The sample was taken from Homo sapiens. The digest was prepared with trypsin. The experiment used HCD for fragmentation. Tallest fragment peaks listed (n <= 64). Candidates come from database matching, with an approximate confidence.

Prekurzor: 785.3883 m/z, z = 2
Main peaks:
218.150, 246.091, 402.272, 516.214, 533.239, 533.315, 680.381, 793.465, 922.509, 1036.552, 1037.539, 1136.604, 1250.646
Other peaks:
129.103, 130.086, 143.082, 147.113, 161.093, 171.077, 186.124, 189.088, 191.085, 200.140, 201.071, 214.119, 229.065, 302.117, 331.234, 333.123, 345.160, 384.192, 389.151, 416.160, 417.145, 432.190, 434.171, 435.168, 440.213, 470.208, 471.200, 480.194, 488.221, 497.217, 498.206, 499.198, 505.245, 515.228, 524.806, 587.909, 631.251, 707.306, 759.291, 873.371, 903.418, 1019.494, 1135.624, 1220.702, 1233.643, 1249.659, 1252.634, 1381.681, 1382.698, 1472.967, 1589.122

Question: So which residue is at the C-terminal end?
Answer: It is lysine (K).

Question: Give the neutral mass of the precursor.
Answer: (m/z − 1.00728) × 2 = 1568.762 Da.

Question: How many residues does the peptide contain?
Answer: Peptide length = 14 residues.

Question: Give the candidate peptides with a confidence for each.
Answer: TSMNVN(deam)EIFMAIAK
Match confidence: 0.99

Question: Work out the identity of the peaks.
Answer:
* 129.103 = y1-H2O
* 130.086 = y1-NH3
* 147.113 = y1
* 161.093 = a2
* 171.077 = b2-H2O
* 186.124 = int NV-CO
* 189.088 = b2
* 200.140 = y2-H2O
* 214.119 = int NV
* 218.150 = y2
* 246.091 = int MN
* 302.117 = b3-H2O
* 331.234 = y3
* 333.123 = int SMN
* 345.160 = int MNV
* 402.272 = y4
* 416.160 = b4-H2O
* 417.145 = b4-NH3
* 432.190 = int SMNV
* 434.171 = b4
* 505.245 = a5
* 515.228 = b5-H2O
* 516.214 = b5-NH3
* 533.239 = b5
* 533.315 = y5
* 680.381 = y6
* 793.465 = y7
* 873.371 = b8-NH3
* 922.509 = y8
* 1037.539 = y9
* 1136.604 = y10
* 1250.646 = y11
* 1381.681 = y12

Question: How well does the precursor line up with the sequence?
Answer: Theoretical m/z = 785.3862, thus error = +2.7 ppm.